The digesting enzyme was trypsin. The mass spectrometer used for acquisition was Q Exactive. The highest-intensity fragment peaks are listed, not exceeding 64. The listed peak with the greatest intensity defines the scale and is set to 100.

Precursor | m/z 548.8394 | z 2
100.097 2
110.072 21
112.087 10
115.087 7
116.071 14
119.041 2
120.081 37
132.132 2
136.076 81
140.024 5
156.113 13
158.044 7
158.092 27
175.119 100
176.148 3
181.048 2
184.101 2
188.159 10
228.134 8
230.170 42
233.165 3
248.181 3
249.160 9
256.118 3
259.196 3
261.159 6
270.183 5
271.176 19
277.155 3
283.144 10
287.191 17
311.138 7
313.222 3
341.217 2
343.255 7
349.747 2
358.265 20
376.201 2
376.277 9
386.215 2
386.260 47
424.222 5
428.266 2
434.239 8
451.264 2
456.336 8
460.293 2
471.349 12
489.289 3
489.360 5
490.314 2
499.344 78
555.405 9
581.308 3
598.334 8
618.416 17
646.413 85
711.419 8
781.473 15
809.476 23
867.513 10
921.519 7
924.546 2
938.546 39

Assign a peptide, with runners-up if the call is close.
(+229.16)-GVIFYLR (very strong)

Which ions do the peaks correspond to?
- immonium R-17, 112.09
- immonium F, 120.08
- immonium Y, 136.08
- y1-17, 158.09
- y1, 175.12
- whole tag, 230.17
- int. IF-28, 233.17
- int. YL-28, 249.16
- a1, 259.20
- int. IF, 261.16
- y2-17, 271.18
- int. YL, 277.16
- int. FY-28, 283.14
- b1, 287.19
- int. FY, 311.14
- a2, 358.27
- b2, 386.26
- int. IFY, 424.22
- y3-17, 434.24
- y3, 451.26
- a3, 471.35
- b3, 499.34
- y4-17, 581.31
- y4, 598.33
- a4, 618.42
- b4, 646.41
- y5, 711.42
- b5, 809.48

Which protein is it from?
Apoptosis-inducing factor 1, mitochondrial (AIFM1, O95831), residues 563 to 569.